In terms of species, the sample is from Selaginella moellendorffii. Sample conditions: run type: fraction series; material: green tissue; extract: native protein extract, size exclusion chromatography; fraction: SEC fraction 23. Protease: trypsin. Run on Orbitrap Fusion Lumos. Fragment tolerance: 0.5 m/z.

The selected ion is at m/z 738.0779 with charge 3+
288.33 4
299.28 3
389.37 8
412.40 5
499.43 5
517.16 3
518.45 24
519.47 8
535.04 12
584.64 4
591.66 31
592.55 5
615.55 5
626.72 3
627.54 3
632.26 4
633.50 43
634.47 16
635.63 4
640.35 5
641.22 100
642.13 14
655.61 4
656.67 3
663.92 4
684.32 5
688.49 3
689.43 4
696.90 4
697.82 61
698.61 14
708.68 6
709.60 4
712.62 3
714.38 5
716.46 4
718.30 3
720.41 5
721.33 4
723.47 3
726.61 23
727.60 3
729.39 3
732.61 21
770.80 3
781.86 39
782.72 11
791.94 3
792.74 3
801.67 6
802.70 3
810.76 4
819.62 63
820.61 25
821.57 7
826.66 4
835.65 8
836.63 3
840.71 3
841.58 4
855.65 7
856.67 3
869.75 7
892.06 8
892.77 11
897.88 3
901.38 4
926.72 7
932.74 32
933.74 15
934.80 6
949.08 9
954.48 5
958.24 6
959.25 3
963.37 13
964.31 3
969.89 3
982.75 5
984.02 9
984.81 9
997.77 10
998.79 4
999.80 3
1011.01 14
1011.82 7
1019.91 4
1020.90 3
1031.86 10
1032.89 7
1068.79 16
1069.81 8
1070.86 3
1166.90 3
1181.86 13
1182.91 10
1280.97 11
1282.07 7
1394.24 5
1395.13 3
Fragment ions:
288.33	y2
389.37	y3
518.45	y4
633.50	y5
732.61	y6
819.62	y7
932.74	y8
1031.86	y9
901.38	y18(2+)
299.28	b3
412.40	b4
584.64	b6
655.61	b7
726.61	b8
855.65	b9
926.72	b10
997.77	b11
499.43	b11(2+)
1068.79	b12
535.04	b12(2+)
1181.86	b13
591.66	b13(2+)
1280.97	b14
641.22	b14(2+)
697.82	b15(2+)
963.37	b20(2+)
615.55	y5-H2O
781.86	b17-H2O(2+)
1011.01	b21-H2O(2+)
519.47	y4 M+1
634.47	y5 M+1
727.60	b8 M+1
820.61	y7 M+1
856.67	b9 M+1
933.74	y8 M+1
998.79	b11 M+1
1032.89	y9 M+1
1069.81	b12 M+1
1182.91	b13 M+1
1282.07	b14 M+1
Possible peptides:
  INAITAAAEAAALVLSVDETIR	99%
Modified residues: none
Elemental formula: C96H166N26O33
Precursor mass error: +0.4 ppm
Share of listed intensity explained: 70%
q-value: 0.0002
From protein: T-complex protein 1 subunit eta (SELMODRAFT_168086, D8R5K9)
Protein positions: 505-526
Taxon: Selaginella moellendorffii
Precursor neutral mass: 2211.212 Da
Order not fixed by the main ion series: I1-A3, T5-A6, I21-R22